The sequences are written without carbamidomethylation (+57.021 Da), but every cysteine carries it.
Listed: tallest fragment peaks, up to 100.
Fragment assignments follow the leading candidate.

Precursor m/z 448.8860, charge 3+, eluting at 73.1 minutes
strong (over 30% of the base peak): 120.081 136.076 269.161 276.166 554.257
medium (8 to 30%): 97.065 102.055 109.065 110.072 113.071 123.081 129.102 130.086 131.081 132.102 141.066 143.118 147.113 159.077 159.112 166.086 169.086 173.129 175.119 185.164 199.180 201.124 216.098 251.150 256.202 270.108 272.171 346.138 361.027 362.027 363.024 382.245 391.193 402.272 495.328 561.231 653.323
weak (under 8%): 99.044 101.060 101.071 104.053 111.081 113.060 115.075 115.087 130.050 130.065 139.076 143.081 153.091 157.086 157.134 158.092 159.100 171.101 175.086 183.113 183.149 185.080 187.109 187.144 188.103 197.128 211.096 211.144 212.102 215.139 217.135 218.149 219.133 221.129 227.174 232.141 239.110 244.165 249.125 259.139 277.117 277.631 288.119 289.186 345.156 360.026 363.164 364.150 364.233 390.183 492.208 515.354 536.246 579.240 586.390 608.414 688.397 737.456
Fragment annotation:
175.119: y1 +R
276.166: y2 +T
391.193: y3 +D
554.257: y4 +Y
277.631: y4^2
653.323: y5 +V
216.098: b2 +NT
363.164: b3 +F
492.208: b4 +E
579.240: b5 +S
158.092: y1-NH3
259.139: y2-NH3
536.246: y4-H2O
345.156: b3-H2O
346.138: b3-NH3
561.231: b5-H2O
188.103: a2
364.150: internal-FES
102.055: imm. E
120.081: imm. F
136.076: imm. Y
Leading candidate: NTFESLVYDTR
Probability: 99%
Modifications: none
Precursor mass error: +0.3 ppm
Share of listed intensity explained: 40%
Bonds covered: 9 of 10
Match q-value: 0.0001
Species: Giardia intestinalis

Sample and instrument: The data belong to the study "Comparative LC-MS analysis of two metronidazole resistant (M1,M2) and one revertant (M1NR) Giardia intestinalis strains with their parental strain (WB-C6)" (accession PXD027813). Sample from Giardia lamblia ATCC 50803. Recorded for this sample: material: trophozoite cells; medium: TYI-S-33; strain: WB-C6; genotype: parental, metronidazole sensitive. The digest was prepared with trypsin. Acquired on Q Exactive Plus with HCD.